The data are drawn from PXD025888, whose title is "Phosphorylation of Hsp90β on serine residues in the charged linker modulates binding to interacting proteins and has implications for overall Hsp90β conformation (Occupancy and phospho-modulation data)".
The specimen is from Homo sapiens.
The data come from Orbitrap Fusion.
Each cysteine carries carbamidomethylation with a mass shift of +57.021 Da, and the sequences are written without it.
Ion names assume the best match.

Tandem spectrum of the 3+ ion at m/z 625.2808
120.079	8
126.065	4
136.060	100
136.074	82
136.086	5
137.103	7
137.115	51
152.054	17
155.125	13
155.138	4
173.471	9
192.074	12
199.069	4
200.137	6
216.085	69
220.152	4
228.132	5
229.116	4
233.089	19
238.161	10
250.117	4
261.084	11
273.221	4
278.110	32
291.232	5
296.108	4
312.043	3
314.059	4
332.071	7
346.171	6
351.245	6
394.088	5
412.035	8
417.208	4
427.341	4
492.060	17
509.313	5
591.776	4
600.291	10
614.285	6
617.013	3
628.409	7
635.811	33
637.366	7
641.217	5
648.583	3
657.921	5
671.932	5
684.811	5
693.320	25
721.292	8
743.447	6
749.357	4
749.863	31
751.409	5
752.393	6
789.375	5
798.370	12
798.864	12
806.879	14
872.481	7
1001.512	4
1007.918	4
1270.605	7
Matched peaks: 155.125: y1+ +K[Label:13C(6)15N(2)], 291.232: y2+ +K[Label:13C(6)15N(2)], 427.341: y3+ +K[Label:13C(6)15N(2)], 628.409: y5+ +SN, 743.447: y6+ +D, 872.481: y7+ +E, 1001.512: y8+ +E, 684.811: y11++ +AS[Phospho]E, 798.864: y13++ +LD, 278.110: b2+ +YN, 137.115: y1-H2O+, 273.221: y2-H2O+, 600.291: y10-H3PO4++, 1270.605: y11-H3PO4+, 635.811: y11-H3PO4++, 693.320: y12-H3PO4++, 749.863: y13-H3PO4++, 806.879: y14-H3PO4++, 261.084: b2-NH3+, 250.117: a2+, 136.074: imm. Y
Call: YNLDAS[Phospho]EEEDSNK[Label:13C(6)15N(2)]K[Label:13C(6)15N(2)]K[Label:13C(6)15N(2)] (confident)
Mods: phosphorylation on S6, a heavy SILAC label on K13, a heavy SILAC label on K14 and a heavy SILAC label on K15
Calculated monoisotopic mass: 1872.8205 Da
Intensity explained: 46%
Cleavages seen: 9 of 14
Source protein: Zinc finger Ran-binding domain-containing protein 2 (ZRANB2, O95218)
Protein's organism: Homo sapiens